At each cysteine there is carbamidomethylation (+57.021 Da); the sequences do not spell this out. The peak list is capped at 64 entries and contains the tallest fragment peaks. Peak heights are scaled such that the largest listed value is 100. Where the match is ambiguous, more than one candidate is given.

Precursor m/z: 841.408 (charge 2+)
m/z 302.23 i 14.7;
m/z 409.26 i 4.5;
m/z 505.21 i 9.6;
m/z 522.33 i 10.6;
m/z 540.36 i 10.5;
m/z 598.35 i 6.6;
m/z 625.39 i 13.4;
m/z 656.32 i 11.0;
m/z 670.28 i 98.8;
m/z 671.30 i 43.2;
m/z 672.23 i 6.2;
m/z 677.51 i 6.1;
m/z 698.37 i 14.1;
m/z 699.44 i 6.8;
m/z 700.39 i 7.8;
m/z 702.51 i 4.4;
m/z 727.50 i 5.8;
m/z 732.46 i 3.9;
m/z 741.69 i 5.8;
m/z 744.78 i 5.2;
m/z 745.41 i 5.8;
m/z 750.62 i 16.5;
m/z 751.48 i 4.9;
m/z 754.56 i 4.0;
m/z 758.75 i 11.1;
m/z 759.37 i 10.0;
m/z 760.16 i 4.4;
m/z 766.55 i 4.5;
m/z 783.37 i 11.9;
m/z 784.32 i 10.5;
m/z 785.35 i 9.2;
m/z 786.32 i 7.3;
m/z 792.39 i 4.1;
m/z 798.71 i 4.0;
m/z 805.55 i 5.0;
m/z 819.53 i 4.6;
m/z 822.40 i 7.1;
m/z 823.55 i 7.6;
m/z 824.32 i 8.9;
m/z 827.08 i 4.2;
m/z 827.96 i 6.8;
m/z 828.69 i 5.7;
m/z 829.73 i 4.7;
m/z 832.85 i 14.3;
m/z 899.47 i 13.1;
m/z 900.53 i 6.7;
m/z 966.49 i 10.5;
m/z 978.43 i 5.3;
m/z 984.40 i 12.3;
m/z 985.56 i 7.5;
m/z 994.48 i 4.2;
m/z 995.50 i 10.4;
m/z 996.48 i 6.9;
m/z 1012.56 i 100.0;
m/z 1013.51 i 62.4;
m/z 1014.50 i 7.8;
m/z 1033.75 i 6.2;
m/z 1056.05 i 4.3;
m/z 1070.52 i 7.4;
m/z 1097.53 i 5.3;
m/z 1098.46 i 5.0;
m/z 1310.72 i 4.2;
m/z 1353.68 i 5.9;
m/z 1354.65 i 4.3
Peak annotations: 1012.56: b9+; 670.28: y5+; 1013.51: b9+ isotope; 671.30: y5+ isotope; 698.37: b6+; 899.47: b8+; 984.40: y8+; 783.37: y6+; 966.49: y8-H2O+; 995.50: b9-NH3+; 759.37: b13++; 985.56: y8+ isotope; 996.48: b9-NH3+ isotope; 699.44: b6+ isotope; 900.53: b8+ isotope; 1353.68: b12+; 727.50: y12++; 1097.53: y9+; 1354.65: b12+ isotope; 994.48: b9-H2O+
Best hit: LDNNKISNIPDEYF, near certain, 99%
Modifications: none
Formula: C75H112N18O26
Species: Homo sapiens
Observed mass: 1680.801 Da

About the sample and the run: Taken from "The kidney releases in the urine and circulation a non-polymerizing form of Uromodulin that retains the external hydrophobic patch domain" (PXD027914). The sample was sourced from Homo sapiens. The sample: method: Orbitrap Fusion Lumos, chymotrypsin digest, CID. Protease: chymotrypsin. The experiment used CID for fragmentation. MS2 resolution: low (0.5 m/z tolerance).